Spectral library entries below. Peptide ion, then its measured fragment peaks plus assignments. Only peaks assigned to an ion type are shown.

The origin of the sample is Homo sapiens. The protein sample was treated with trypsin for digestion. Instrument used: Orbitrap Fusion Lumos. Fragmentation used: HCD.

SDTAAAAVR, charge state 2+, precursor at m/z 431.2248
1. (145.097,102) (int(TA-CO))
2. (155.080,48) (int(TA-H2O))
3. (173.092,123) (int(TA))
4. (175.071,191) (a2)
5. (175.118,215) (y1)
6. (203.066,314) (b2)
7. (214.118,73) (int(AAA))
8. (257.160,92) (y2-NH3)
9. (274.188,59) (y2)
10. (286.104,225) (b3-H2O)
11. (304.114,198) (b3)
12. (345.224,163) (y3)
13. (378.705,76) (y8-H2O++)
14. (416.262,550) (y4)
15. (487.299,999) (y5)
16. (558.337,547) (y6)
17. (659.385,439) (y7)
Confidence in the match: near certain, 99%